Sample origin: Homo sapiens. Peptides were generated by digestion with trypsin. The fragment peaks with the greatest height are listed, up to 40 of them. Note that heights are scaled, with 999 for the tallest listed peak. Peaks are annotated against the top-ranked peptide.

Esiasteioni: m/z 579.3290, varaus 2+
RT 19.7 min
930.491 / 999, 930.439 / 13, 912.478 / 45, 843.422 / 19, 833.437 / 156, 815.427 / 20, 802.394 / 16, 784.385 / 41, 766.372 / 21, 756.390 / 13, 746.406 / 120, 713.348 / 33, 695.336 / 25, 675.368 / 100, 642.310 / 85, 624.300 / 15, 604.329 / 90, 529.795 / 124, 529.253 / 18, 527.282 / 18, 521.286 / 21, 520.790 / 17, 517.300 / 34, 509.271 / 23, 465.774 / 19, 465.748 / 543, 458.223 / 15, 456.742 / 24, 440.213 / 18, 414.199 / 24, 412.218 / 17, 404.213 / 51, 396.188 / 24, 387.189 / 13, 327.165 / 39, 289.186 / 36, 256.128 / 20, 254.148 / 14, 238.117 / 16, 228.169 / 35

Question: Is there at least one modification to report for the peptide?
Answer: No, none.

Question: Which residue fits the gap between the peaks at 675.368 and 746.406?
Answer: Subtraction gives 71.038, which matches the residue mass of alanine (A) (71.037).

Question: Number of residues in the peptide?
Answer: Length: 12 residues.

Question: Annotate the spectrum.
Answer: 289.186 y3, 404.213 y4, 517.300 y5, 604.329 y6, 675.368 y7, 746.406 y8, 833.437 y9, 930.491 y10, 465.748 y10^2+, 529.795 y11^2+, 228.169 b2, 387.189 y4-NH3, 815.427 y9-H2O, 912.478 y10-H2O, 456.742 y10-H2O^2+, 520.790 y11-H2O^2+, 521.286 y11-NH3^2+, 238.117 internal PSA-H2O, 256.128 internal PSA, 327.165 internal PSAA, 414.199 internal PSAAS, 527.282 internal PSAASI

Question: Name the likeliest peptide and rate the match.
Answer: VKPSAASIDAAK (confident)